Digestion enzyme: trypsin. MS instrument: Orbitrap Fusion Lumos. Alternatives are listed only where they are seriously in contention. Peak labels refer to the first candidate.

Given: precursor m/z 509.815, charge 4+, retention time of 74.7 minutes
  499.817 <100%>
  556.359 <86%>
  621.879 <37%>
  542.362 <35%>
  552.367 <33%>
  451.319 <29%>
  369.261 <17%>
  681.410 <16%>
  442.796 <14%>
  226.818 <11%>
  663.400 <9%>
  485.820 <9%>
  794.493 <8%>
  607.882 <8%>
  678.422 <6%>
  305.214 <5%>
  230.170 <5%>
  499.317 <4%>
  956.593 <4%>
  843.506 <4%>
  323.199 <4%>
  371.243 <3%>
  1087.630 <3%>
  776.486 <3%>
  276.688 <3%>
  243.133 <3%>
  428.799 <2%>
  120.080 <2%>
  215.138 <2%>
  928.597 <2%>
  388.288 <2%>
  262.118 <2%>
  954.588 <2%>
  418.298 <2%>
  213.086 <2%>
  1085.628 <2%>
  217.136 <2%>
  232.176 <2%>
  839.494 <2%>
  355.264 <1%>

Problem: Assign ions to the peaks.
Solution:
120.080,imm(F)
215.138,int LE-CO
243.133,int LE
262.118,int FN
276.688,y2++
305.214,whole tag
369.261,b1++
442.796,b2++
451.319,y1+
499.817,b3++
552.367,y2+
556.359,b4++
621.879,b5++
663.400,y3-H2O+
678.422,b6++
681.410,y3+
776.486,y4-H2O+
794.493,y4+

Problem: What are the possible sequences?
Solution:
1) (tmtpro)-K(tmtpro)FNLMLETK(tmtpro) [0.99]

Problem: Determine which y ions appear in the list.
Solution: y1, y2, y3 and y4.